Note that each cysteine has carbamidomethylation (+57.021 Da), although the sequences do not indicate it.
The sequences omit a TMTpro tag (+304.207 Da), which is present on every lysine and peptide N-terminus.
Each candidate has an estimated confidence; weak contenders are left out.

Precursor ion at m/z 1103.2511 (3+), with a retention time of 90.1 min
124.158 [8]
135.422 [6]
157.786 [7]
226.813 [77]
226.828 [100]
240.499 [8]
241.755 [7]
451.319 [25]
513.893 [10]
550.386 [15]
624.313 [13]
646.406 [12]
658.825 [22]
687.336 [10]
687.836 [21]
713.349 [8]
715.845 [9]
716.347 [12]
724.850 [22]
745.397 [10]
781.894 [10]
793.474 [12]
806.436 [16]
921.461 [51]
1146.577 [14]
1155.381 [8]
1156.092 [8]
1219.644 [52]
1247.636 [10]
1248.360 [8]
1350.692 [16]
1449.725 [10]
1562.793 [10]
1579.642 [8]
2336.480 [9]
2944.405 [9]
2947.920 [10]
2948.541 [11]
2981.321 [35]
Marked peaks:
1219.644: y8
921.461: b5
451.319: y1
1350.692: y9
806.436: b4
550.386: y2
1146.577: b7
646.406: b3
793.474: y4
1247.636: b8
Call: DLLCDPQTSGGLLLAVMPEAENEVK
ID confidence: 0.90
Modifications: only the fixed ones
Monoisotopic mass: 3306.7337 Da
Precursor error: -0.7 ppm
Share of listed intensity explained: 31%
Bond coverage: 10 of 24
Neutral mass: 3306.731 Da
Order not fixed by the main ion series: D1-L3, P6-Q7, S9-V16, P18-E21, N22-E23

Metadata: Cleaved with trypsin. Spectrometer: Orbitrap Fusion Lumos.